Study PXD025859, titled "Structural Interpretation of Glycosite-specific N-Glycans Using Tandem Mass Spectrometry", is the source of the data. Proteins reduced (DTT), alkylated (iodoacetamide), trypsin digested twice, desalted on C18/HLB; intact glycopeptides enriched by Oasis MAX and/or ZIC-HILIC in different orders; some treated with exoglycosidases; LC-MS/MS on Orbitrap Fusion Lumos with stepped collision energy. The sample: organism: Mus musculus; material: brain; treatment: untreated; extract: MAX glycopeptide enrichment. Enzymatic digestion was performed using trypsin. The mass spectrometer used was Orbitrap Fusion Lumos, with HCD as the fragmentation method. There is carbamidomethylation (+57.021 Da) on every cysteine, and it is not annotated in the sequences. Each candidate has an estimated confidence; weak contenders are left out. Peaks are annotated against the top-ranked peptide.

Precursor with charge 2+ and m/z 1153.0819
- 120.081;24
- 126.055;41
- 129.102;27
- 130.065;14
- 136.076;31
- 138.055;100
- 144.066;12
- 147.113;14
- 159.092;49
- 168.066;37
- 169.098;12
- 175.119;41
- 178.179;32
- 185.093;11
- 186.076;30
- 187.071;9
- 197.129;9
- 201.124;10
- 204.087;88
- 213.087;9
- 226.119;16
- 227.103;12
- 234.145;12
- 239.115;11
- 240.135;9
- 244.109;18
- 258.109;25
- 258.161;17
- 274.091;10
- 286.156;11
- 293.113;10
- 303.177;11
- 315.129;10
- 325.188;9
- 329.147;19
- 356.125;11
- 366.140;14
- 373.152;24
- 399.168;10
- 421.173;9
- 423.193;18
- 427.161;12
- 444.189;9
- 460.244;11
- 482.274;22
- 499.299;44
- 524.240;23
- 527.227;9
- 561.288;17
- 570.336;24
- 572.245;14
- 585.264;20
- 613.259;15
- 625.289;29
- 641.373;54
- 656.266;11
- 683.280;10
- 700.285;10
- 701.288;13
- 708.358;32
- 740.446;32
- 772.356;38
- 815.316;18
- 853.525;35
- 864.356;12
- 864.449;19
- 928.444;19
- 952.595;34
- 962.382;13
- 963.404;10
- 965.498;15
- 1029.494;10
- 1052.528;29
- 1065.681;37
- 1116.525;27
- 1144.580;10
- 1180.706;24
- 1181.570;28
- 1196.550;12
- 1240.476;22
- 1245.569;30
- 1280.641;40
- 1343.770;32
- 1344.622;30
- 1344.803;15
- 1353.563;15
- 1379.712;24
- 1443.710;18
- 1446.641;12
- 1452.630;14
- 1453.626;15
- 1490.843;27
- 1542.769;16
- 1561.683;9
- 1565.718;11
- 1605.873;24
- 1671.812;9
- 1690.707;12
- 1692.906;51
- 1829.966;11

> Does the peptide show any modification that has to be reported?
No, there is none to report.

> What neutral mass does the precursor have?
Subtract 1.00728 from the m/z and multiply the result by 2: 2304.149 Da.

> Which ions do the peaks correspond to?
- y6, 641.373
- y15, 1692.906
- y4, 499.299
- y1, 175.119
- y10, 1065.681
- y8, 853.525
- y9, 952.595
- y7, 740.446
- y12, 1343.770
- Imm-Y, 136.076
- y13, 1490.843
- y11, 1180.706
- Imm-F, 120.081
- y5, 570.336
- y14, 1605.873
- b11, 1240.476
- y4-NH3, 482.274
- a6, 585.264
- b8, 815.316
- b13 13C, 1453.626
- b6, 613.259
- b12, 1353.563
- b13, 1452.630
- b9, 962.382
- b14, 1565.718
- y16, 1829.966
- b7, 700.285
- internal PLN, 325.188
- internal AAP, 240.135

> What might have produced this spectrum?
- TGSETHSDFYDIVLVAAPLNR, very high, 99%
Probably mixed in: WGEAGAEYVVESTGVFTTM(+15.99)EK, charge 2, m/z 1154.03; its peaks: y1 147.113, b2 244.109, b3 373.152, y3 423.193, b4 444.189, y4 524.240, b6 572.245, y5 625.289, b7 701.288, y6 772.356, b8 864.356, y8 928.444, y9 1029.494, y10 1116.525, y11 1245.569, y13 1443.710